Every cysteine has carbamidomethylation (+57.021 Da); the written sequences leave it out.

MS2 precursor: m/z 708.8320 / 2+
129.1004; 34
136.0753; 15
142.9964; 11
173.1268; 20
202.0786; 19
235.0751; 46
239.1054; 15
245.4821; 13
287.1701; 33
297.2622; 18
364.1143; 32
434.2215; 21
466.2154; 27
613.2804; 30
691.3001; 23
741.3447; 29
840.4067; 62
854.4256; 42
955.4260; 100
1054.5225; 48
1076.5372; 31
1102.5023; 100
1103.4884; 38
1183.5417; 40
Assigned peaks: 840.4067 = y7+ | 955.4260 = y8+ +D | 1102.5023 = y9+ +F | 202.0786 = b3+ +SGG
Best hit: SGGLFDCGSLTFR
Assignment confidence: probable, 90%
Mods: only the fixed ones
Precursor mass error: -0.6 ppm
Matched intensity: 33%
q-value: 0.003
Precursor neutral mass: 1415.649 Da
Order not shown by the fragments: S1-G3, C7-R13

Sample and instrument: The sample originates from Drosophila melanogaster. Sample conditions: strain: S2 cells; material: nuclear extract; extract: immunoprecipitation eluate. Enzymatic digestion was performed using trypsin. The instrument used was Orbitrap Fusion Lumos.